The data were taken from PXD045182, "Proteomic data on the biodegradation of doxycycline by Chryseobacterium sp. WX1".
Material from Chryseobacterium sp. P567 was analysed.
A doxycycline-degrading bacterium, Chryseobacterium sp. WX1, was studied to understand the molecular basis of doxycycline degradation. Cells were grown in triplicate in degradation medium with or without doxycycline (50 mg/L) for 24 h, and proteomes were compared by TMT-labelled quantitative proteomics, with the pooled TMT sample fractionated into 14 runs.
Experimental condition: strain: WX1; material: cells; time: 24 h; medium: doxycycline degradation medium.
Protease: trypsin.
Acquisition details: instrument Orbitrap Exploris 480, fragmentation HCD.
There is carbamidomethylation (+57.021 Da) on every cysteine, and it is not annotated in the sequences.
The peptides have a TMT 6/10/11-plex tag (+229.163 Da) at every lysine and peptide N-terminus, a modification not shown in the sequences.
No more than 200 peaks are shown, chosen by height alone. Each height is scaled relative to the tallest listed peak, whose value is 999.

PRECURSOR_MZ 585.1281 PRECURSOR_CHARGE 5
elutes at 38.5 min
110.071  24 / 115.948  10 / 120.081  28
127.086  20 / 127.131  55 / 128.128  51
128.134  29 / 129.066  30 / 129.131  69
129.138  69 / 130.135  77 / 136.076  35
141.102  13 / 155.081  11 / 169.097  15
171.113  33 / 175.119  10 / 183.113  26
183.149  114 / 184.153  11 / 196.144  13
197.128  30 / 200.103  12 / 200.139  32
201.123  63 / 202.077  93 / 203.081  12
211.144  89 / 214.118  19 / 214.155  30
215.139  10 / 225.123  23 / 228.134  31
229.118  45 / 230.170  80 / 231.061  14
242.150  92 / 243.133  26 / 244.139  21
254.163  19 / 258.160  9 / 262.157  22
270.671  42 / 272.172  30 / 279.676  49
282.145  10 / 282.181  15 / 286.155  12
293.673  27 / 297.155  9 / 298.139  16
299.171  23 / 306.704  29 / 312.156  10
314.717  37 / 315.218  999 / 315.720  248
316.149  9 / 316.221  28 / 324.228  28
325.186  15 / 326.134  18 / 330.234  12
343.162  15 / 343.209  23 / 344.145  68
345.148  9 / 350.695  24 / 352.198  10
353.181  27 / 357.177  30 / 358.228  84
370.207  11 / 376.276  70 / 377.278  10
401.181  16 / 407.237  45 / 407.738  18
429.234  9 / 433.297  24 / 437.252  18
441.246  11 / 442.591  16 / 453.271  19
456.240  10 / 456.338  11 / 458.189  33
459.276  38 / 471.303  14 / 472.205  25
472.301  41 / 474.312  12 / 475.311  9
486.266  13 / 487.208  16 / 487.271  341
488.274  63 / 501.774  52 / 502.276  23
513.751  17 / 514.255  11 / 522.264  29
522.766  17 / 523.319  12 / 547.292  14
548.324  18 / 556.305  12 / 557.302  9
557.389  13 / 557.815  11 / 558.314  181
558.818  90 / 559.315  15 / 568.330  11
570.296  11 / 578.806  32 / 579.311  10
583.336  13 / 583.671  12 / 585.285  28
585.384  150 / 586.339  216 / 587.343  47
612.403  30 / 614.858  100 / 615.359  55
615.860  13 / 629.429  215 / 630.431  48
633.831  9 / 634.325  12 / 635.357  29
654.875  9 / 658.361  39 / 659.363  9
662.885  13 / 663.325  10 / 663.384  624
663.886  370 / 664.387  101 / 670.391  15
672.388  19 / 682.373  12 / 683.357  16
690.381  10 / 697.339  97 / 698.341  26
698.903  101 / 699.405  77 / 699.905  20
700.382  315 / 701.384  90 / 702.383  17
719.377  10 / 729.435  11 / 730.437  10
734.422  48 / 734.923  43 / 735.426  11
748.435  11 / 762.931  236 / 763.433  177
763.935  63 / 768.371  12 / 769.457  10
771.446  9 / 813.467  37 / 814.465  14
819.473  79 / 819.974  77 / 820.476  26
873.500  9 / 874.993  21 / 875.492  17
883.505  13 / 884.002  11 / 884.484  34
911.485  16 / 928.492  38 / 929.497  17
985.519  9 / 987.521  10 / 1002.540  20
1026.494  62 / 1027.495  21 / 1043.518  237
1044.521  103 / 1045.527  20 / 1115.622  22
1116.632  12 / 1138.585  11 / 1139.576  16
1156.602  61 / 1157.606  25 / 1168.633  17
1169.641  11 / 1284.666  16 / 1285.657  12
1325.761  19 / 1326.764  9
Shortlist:
* QEVNLDDIQLGAAPIIEEDPRK (0.99)
Formula: C122[13C]8H215N31[15N]2O42
Theoretical neutral mass: 2920.5911 Da
Share of listed intensity explained: 80%
Bonds covered: 19 of 21
Protein: Cold shock domain-containing protein (EU348_16455, A0A411DQM3)
Position in protein: 60-81
Residues the ladder does not order: E18-D19, P20-R21
Identified fragments: y3^2 315.218 | y9^2 663.384 | y9^2 iso1 663.886 | b2 487.271 | b4 700.382 | y3^2 iso1 315.720 | b7 1043.518 | y12^2 762.931 | y3 629.429 | y7^2 558.314 | y12^2 iso1 763.433 | int. PI-CO 183.149 | b7 iso1 1044.521 | y10^2 698.903 | y9^2 iso2 664.387 | y8^2 614.858 | int. PIIEED 697.339 | int. IQ 242.150 | y7^2 iso1 558.818 | b4 iso1 701.384 | int. PI 211.144 | b1 358.228 | whole tag 230.170 | y13^2 819.473 | y10^2 iso1 699.405 | y13^2 iso1 819.974 | reporter 130.135 | y1 376.276 | reporter 129.131 | reporter 129.138 | int. LDD 344.145 | b2 iso1 488.274 | y12^2 iso2 763.935 | int. EV-CO 201.123 | b7-NH3 1026.494 | b8 1156.602 | y8^2 iso1 615.359 | reporter 127.131 | y6^2 501.774 | reporter 128.128 | y3 iso1 630.431 | y11^2 734.422 | int. EV 229.118 | y11^2 iso1 734.923 | b6 928.492 | a2 459.276 | b5 813.467 | int. NLDD 458.189 | int. LG 171.113 | int. NL-CO 200.139 | int. NL 228.134 | y3-NH3 612.403 | int. IQ-CO 214.155 | int. GA 129.066 | int. DIQ 357.177 | y3-NH3^2 306.704 | reporter 128.134 | y3^2 iso2 316.221 | int. PII 324.228 | int. IE 243.133 | int. PIIEED iso1 698.341 | y13^2 iso2 820.476 | int. DDIQ 472.205 | b8 iso1 1157.606 | int. IE-H2O 225.123 | int. QLG 299.171 | y6^2 iso1 502.276 | y7 1115.622 | b7-NH3 iso1 1027.495 | y14-NH3^2 874.993 | y10^2 iso2 699.905 | b7 iso2 1045.527 | y6 1002.540 | a4 672.388 | int. PR 254.163 | y9 1325.761 | int. PIIE 453.271 | int. VN 214.118 | y5^2 437.252 | b4 iso2 702.383 | y19^2 1168.633 | b6 iso1 929.497 | y14-NH3^2 iso1 875.492 | b8-NH3 1139.576 | b4-NH3 683.357 | y9^3 442.591 | b9 1284.666 | int. EVN 343.162 | int. API 282.181 | y7^2 iso2 559.315 | int. AP 169.097 | b5 iso1 814.465 | int. DD 231.061 | y14^2 883.505 | int. AP-CO 141.102 | y8^2 iso2 615.860 | y7 iso1 1116.632 | int. GAA 200.103 | a1 330.234 | b4-H2O 682.373 | int. QLGA 370.207 | y14^2 iso1 884.002 | int. PI-CO iso1 184.153 | b8-H2O 1138.585 | b3-H2O 568.330 | y11^2 iso2 735.426 | int. IE-CO 215.139 | y1 iso1 377.278 | y5 873.500 | y9 iso1 1326.764 | int. GAAP 297.155 | y6-NH3 985.519 | y9-NH3^2 654.875 | int. LDD iso1 345.148